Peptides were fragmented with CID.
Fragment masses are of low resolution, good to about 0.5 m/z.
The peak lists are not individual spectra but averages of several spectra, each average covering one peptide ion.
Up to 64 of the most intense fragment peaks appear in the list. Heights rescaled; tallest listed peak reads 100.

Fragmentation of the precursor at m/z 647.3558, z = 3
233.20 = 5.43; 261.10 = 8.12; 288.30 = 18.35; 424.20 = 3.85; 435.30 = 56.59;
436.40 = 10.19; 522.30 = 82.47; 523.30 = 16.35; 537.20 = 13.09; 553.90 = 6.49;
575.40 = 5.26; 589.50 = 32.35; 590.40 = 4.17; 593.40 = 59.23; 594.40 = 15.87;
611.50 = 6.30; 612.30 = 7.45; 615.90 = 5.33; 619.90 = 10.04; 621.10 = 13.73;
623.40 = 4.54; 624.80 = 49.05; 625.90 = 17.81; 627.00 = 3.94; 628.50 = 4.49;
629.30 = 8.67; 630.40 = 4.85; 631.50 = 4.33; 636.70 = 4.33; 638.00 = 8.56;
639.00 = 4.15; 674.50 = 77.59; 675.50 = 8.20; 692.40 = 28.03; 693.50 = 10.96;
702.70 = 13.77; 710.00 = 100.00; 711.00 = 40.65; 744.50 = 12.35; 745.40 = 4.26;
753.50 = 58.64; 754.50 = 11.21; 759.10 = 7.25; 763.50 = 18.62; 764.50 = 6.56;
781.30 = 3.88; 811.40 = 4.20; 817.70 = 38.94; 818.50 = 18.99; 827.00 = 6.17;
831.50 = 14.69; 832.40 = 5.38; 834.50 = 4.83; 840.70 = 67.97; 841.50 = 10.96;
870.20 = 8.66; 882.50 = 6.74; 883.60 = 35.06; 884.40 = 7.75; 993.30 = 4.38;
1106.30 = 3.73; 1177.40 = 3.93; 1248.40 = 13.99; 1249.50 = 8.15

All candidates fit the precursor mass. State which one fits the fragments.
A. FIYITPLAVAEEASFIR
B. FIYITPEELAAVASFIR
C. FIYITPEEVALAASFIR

B

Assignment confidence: 99%
Peak labels: y2 (288.30), y3 (435.30), y4 (522.30), y5 (593.40), y6 (692.40), y7 (763.50), y8 (834.50), y13^2+ (702.70), y14^2+ (759.10), y15^2+ (840.70), b2 (261.10), b3 (424.20), b4 (537.20), b9^2+ (553.90), b10^2+ (589.50), b11^2+ (624.80), b12^2+ (674.50), b13^2+ (710.00), b14^2+ (753.50), b15^2+ (827.00), b16^2+ (883.60), y5-18 (575.40), y15-18^2+ (831.50), b11-18^2+ (615.90), b14-18^2+ (744.50), a2 (233.20), y3 13C (436.40), y4 13C (523.30), y5 13C (594.40), y6 13C (693.50), y7 13C (764.50)